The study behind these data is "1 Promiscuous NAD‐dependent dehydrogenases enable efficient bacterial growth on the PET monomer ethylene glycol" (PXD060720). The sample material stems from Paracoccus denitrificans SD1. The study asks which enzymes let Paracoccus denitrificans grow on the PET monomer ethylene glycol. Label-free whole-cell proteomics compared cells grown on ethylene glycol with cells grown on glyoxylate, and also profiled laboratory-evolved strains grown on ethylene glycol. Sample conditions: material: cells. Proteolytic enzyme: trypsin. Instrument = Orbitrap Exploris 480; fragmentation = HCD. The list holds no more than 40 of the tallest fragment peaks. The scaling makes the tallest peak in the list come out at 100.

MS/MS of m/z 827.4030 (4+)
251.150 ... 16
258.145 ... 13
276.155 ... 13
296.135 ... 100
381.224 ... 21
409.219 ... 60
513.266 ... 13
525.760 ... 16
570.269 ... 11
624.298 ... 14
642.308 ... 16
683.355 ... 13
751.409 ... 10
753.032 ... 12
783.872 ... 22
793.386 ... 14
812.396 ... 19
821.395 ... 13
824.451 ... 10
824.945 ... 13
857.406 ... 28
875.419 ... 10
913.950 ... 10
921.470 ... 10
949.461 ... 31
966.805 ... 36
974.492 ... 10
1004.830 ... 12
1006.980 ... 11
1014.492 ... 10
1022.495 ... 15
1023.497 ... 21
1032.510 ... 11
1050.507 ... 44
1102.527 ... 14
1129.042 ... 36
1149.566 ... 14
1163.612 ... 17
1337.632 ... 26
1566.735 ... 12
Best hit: TGHLPESAKEPFDALFTQGMVTHEIYMTR
Assignment confidence: 0.99
Close rivals: none close
PTMs: none
Error: -0.6 ppm
Peak labels: 570.269: y4, 683.355: y5, 812.396: y6, 949.461: y7, 1149.566: y9, 1337.632: y11, 1566.735: y13, 783.872: y13++, 857.406: y14++, 913.950: y15++, 1006.980: y17++, 966.805: y25+++, 296.135: b3, 409.219: b4, 793.386: b8, 921.470: b9, 1050.507: b10, 525.760: b10++, 1129.042: b21++, 753.032: b21+++, 875.419: b24+++, 1032.510: b10-H2O, 381.224: a4, 251.150: HL internal, 258.145: KE internal, 513.266: PESAK internal, 642.308: PESAKE internal